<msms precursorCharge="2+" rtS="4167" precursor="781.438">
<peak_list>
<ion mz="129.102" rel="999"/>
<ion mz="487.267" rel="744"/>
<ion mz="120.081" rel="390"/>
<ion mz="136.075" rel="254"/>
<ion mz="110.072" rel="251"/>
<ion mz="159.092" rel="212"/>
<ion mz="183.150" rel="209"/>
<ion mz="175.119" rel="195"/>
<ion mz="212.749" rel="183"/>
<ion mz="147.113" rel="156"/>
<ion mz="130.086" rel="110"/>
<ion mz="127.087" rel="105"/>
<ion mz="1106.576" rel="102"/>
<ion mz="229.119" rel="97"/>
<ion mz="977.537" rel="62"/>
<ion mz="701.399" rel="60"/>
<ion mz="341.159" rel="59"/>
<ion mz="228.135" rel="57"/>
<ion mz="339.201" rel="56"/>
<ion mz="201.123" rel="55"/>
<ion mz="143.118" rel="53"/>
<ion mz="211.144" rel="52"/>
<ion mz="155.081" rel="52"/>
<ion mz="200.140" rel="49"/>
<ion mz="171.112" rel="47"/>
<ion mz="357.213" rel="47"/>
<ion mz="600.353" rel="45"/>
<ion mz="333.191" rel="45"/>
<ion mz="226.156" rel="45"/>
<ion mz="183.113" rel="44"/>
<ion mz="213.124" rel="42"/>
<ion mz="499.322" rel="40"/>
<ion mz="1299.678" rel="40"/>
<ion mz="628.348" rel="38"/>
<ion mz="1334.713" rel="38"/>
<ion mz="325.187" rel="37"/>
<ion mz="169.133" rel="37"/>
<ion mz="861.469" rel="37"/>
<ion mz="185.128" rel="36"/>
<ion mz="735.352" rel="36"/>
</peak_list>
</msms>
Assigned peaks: y1+ +K (147.113) | y2+ +W (333.191) | y4+ +PG (487.267) | y5+ +L (600.353) | y6+ +T (701.399) | y8+ +YL (977.537) | y9+ +E (1106.576) | y11+ +EV (1334.713) | b3+ +KVE (357.213) | b7+ (861.469) | y1-H2O+ (129.102) | y1-NH3+ (130.086) | b2-NH3+ (211.144) | b3-H2O+ (339.201) | internal-PGW (341.159) | immonium Y (136.075) | immonium W (159.092)
Best candidate: KVEVEYLTLPGWK
How sure: 99%
Modified residues: none | Molecular formula: C75H116N16O20 | Calculated mass: 1560.8552 Da | Cleavages seen: 9 of 12 | Precursor neutral mass: 1560.861 Da | Residues whose order the peaks leave open: K1-V2, Y6-L7, P10-G11

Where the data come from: The biological source of the sample is Dreissena polymorpha. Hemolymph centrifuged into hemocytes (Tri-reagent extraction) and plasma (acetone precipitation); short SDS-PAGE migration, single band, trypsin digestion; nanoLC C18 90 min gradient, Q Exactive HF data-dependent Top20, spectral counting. Cleavage enzyme: trypsin. Instrument for these spectra: Q Exactive HF.